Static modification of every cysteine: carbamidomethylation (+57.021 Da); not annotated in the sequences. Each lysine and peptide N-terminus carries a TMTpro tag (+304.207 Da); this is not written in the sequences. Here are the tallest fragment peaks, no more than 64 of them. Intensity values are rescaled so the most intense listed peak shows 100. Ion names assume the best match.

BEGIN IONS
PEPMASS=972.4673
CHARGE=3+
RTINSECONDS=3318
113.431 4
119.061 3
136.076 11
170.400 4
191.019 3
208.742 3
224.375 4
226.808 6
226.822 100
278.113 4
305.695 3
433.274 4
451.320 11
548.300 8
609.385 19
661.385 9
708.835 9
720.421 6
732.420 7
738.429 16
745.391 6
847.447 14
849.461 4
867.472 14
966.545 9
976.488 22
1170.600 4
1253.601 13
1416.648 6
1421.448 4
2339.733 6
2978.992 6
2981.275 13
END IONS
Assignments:
ion	m/z
y1 +K	451.320
y3 +GT	609.385
y4 +E	738.429
y5 +E	867.472
y6 +V	966.545
y8 +GM[Oxidation]	1170.600
b1 +Q	433.274
b2 +D	548.300
b3 +I	661.385
b4 +A	732.420
b5 +D	847.447
b6 +E	976.488
b8 +YN	1253.601
b9 +Y	1416.648
y4-H2O	720.421
y5-H2O	849.461
int(YN)	278.113
immonium Y	136.076
Peptide call: QDIADEYNYQNSGM[Oxidation]VEEGTK (firm, 99%)
PTMs: oxidation on M14; Elemental formula: C111[13C]14H193N27[15N]4O46S; Precursor mass error: +0.4 ppm; Share of listed intensity explained: 51%; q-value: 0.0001; Source protein: Penicillin-binding protein activator LpoB (Bd0220, Q6MR79); Protein positions: 137-156; Species: Bdellovibrio bacteriovorus; Neutral mass: 2914.380 Da

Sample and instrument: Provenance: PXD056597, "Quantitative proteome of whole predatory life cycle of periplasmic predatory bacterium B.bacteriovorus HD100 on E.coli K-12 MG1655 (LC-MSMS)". The biological source of the sample is Bdellovibrio bacteriovorus HD100. Experimental condition: strain: HD100 and K-12 MG1655; material: cell pellet; genotype: wild type; medium: Ca/HEPES buffer. Proteins were proteolysed with trypsin. The data come from Orbitrap Fusion Lumos.